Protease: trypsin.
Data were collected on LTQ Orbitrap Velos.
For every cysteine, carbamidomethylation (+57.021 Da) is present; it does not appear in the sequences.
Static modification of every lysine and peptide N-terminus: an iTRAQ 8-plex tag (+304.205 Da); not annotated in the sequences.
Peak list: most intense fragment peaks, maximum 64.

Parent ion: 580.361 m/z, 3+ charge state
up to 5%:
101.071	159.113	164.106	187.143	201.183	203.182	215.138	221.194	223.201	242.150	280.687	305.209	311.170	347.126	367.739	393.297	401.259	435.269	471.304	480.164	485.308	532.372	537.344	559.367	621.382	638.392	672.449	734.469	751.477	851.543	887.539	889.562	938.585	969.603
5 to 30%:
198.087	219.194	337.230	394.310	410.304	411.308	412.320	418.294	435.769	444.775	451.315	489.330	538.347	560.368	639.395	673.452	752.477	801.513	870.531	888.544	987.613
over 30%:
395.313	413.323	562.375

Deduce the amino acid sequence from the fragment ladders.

The precursor is at m/z 580.361, its charge is 3+, and its neutral mass is 1738.061 Da.

Reading from the C-terminal end, the y series starts at water plus a proton (19.018):
y1 451.315: +432.297 = K(+304.21)
y2 538.347: +87.032 = S
y3 639.395: +101.048 = T
y4 752.477: +113.082 = L/I
y5 851.543: +99.066 = V
y6 938.585: +87.042 = S
Remaining mass between the last y ion and MH+: 800.48 = residues left unassigned

b ladder from the N-terminus, baseline proton = 1.007:
b1 418.294: +417.287 = L/I with the terminal +304.21
b2 489.330: +71.036 = A
b3 560.368: +71.038 = A
b4 673.452: +113.084 = L/I
b5 801.513: +128.061 = Q
b6 888.544: +87.031 = S
b7 987.613: +99.069 = V

Match = LAALQSVLTSK, mass (calc.) = 1738.081 Da. These steps cannot tell L from I.

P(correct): 0.90
Peaks accounted for: Q immonium 101.071, whole tag 305.209, y4-H2O++ 367.739, b1+ 418.294, y1+ 451.315, b2+ 489.330, a3+ 532.372, y2+ 538.347, b3+ 560.368, y3-H2O+ 621.382, y3+ 639.395, b4+ 673.452, y4-H2O+ 734.469, y4+ 752.477, b5+ 801.513, y5+ 851.543, b6-H2O+ 870.531, b6+ 888.544, y6+ 938.585, b7-H2O+ 969.603, b7+ 987.613